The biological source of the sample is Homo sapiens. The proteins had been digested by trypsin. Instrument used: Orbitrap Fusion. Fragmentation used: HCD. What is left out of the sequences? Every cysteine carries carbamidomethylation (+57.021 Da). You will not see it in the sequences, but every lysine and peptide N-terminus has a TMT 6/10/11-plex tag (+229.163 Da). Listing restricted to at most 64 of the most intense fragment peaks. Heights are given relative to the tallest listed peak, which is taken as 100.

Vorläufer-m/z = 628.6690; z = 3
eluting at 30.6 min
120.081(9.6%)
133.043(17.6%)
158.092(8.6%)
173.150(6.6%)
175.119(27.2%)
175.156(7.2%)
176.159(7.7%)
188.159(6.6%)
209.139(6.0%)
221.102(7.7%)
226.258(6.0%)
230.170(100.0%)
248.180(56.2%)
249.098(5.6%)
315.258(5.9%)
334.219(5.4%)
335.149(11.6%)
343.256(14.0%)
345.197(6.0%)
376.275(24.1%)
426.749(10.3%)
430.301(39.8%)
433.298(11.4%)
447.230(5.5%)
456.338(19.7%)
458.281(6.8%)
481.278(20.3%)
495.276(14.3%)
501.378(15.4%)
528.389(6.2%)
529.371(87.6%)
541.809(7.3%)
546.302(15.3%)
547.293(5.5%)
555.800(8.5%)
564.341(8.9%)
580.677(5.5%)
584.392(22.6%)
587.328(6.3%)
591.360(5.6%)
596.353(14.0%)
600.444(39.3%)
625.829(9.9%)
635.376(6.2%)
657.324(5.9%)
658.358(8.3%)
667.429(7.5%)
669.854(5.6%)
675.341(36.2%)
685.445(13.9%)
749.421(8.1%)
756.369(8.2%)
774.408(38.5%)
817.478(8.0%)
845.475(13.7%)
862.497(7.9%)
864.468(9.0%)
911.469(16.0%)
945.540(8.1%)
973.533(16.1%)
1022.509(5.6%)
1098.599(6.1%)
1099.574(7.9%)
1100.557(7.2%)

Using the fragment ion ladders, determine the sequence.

The precursor's neutral mass is 1882.985 Da, given m/z 628.6690 and charge 3+.

Here is the y series, read from the C-terminus and starting from water plus a proton (19.018):
y1 175.119: +156.101 = R
y ion 447.230: +272.111 = unidentified residues
y ion 546.302: +99.072 = V
y ion 675.341: +129.039 = E
y ion 774.408: +99.067 = V
y ion 911.469: +137.061 = H
The gap from the last y ion to the whole peptide (MH+) is 972.52, which corresponds to unidentified residues

b ladder, read from the N-terminal end, beginning with a proton (1.007):
b1 343.256: +342.249 = L/I with the terminal +229.16
b2 456.338: +113.082 = L/I
b3 584.392: +128.054 = Q
b4 685.445: +101.053 = T
b5 845.475: +160.030 = C(+57.02)
b6 973.533: +128.058 = Q

What the steps support is LLQTCQHVEV[272.111 Da]R; they leave the rest open. Mass does not tell L from I, so L stands for either.

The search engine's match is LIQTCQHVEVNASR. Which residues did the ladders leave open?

NAS accounts for the 272.111 gap (calc. 272.112).
Whole peptide: calculated 1882.989 Da, measured 1882.985.

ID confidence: very high, 99%
Assigned peaks: 175.119: y_1, 447.230: y_4, 546.302: y_5, 675.341: y_6, 774.408: y_7, 911.469: y_8, 343.256: b_1, 456.338: b_2, 584.392: b_3, 685.445: b_4, 845.475: b_5, 973.533: b_6, 555.800: b_7 2+, 669.854: b_9 2+, 158.092: y_1-NH3, 1022.509: y_9-NH3, 667.429: b_4-H2O, 315.258: a_1, 817.478: a_5, 945.540: a_6, 133.043: Imm-C(cam), 230.170: cleaved tag